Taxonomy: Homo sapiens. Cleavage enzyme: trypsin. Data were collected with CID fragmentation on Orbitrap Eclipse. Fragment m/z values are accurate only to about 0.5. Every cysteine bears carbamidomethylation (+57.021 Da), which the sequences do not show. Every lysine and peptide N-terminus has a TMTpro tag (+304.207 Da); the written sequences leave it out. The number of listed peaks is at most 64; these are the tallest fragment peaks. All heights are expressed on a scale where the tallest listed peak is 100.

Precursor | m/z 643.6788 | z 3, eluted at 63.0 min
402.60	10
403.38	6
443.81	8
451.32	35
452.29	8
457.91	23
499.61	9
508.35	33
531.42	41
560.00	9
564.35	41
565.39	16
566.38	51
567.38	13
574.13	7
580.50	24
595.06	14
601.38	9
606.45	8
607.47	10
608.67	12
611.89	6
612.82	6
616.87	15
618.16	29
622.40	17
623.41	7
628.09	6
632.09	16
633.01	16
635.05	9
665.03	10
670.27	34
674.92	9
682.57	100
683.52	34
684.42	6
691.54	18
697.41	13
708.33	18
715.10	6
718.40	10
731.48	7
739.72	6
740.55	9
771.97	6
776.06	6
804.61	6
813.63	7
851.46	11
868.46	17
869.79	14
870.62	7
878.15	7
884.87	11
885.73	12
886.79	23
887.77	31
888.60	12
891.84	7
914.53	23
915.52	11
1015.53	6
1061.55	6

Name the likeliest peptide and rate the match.
MQPGPVFGNMDK
Assignment confidence: 99%

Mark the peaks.
451.32	y(1)
566.38	y(2)
697.41	y(3)
868.46	y(5)
1015.53	y(6)
508.35	y(6) 2+
606.45	y(8) 2+
635.05	y(9) 2+
564.35	b(2)
718.40	b(4)
914.53	b(6)
457.91	b(6) 2+
1061.55	b(7)
531.42	b(7) 2+
560.00	b(8) 2+
616.87	b(9) 2+
682.57	b(10) 2+
851.46	y(5)-NH3
452.29	y(1) iso1
565.39	b(2) iso1
567.38	y(2) iso1
915.52	b(6) iso1

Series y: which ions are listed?
y1, y2, y3, y5, y6, y8 and y9.

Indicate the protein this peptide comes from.
VIP36-like protein (LMAN2L, Q9H0V9), residues 139 to 150.